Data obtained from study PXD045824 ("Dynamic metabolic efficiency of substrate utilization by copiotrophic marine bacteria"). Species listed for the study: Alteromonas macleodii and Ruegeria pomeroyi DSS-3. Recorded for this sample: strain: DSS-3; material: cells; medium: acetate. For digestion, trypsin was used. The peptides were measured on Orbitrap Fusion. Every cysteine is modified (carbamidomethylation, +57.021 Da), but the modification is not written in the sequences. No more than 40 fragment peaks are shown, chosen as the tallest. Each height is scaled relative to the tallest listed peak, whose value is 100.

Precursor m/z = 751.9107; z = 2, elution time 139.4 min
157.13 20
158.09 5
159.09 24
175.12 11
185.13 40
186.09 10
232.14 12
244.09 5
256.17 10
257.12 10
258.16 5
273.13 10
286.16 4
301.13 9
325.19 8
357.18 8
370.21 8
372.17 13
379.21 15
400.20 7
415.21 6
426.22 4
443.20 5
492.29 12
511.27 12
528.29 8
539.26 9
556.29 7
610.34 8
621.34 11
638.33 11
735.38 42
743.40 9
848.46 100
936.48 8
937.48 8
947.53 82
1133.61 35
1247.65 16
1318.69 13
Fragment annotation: y1 +R at 175.12 | y2 +G at 232.14 | y3 +F at 379.21 | y4 +L at 492.29 | y5 +E at 621.34 | y6 +N at 735.38 | y7 +I at 848.46 | y8 +V at 947.53 | y9 +W at 1133.61 | y10 +N at 1247.65 | y11 +A at 1318.69 | b2 +LA at 185.13 | b3 +A at 256.17 | b4 +N at 370.21 | b5 +W at 556.29 | y1-17 at 158.09 | b5-17 at 539.26 | b6-17 at 638.33 | a2 at 157.13 | a5 at 528.29 | p-17^2 at 743.40 | internal AN at 186.09 | internal NE at 244.09 | internal AAN at 257.12 | internal WV-28 at 258.16 | internal NW-28 at 273.13 | internal WV at 286.16 | internal NW at 301.13 | internal INE at 357.18 | internal ANW at 372.17 | internal NWV at 400.20 | immonium W at 159.09
Proposed peptides:
- LAANWVINELFGR, very high
Mods: none; Calculated mass: 1501.8041 Da; Error: +1.8 ppm; Protein match: Aspartyl/glutamyl-tRNA(Asn/Gln) amidotransferase subunit B (gatB, Q5LPK1); Position in protein: 369-381; Taxon: Ruegeria pomeroyi